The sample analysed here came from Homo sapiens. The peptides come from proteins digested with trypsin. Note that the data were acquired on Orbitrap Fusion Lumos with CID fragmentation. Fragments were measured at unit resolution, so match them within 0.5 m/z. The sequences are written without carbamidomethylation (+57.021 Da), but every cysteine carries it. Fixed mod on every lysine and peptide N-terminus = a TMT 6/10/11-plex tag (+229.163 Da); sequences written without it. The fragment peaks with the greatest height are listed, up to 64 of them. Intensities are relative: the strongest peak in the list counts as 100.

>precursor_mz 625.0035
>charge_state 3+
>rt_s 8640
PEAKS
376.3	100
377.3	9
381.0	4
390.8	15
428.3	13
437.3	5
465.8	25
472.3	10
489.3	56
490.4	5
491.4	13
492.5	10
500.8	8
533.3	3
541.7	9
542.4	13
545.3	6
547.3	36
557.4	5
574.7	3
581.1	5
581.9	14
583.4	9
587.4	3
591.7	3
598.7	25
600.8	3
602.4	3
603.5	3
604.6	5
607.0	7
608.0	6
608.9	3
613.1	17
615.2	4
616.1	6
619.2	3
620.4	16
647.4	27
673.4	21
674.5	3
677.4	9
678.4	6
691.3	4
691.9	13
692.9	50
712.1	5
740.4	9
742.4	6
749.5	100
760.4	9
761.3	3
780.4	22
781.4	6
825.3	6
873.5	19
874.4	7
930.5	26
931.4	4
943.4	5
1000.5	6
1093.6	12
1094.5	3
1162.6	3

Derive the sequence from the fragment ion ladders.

The neutral mass calculated from the precursor m/z 625.0035 and charge 3+ is 1871.989 Da.

The y series goes from the C-terminus, and its starting value is water plus a proton (19.018):
y1 376.3: +357.3 = K(+229.16)
y2 489.3: +113.0 = L/I
y3 620.4: +131.1 = M
y4 780.4: +160.0 = C(+57.02)
y5 943.4: +163.0 = Y
y6 1000.5: +57.1 = G
End of the y ladder to MH+: 872.5 = unidentified residues

Starting from a proton (1.007), the b series reads from the N-terminus:
b ion 545.3: +544.3 = a gap, perhaps E + W, after taking off the terminal +229.16
b ion 673.4: +128.1 = Q
b ion 760.4: +87.0 = S
b ion 873.5: +113.1 = L/I
b ion 930.5: +57.0 = G
b ion 1093.6: +163.1 = Y

Putting the steps together: {544.3}QSLGYCMLK. This is not a full sequence. Mass does not tell L from I, so L stands for either.

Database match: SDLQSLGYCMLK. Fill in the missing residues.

[+229.1629]-SDL accounts for the 544.3 gap (calc. 544.306).
The peptide's calculated mass is 1871.989 Da.

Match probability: 99%
Peak identities: 749.5 b11++, 376.3 y1, 489.3 y2, 692.9 b10++, 547.3 b8++, 930.5 b7, 465.8 b7++, 780.4 y4, 673.4 b4, 873.5 b6, 620.4 y3, 390.8 y4++, 428.3 b6-H2O++, 1093.6 b8, 472.3 y2-NH3 or y5++, 377.3 y1 13C, 760.4 b5, 740.4 b11-H2O++, 500.8 y6++, 874.4 b6 13C, 1000.5 y6, 781.4 y4 13C, 545.3 b3, 742.4 b5-H2O, 490.4 y2 13C, 943.4 y5, 557.4 y7++, 437.3 b6++, 931.4 b7 13C, 603.5 y3-NH3, 674.5 b4 13C, 600.8 y8++, 761.3 b5 13C, 1094.5 b8 13C, 602.4 y3-H2O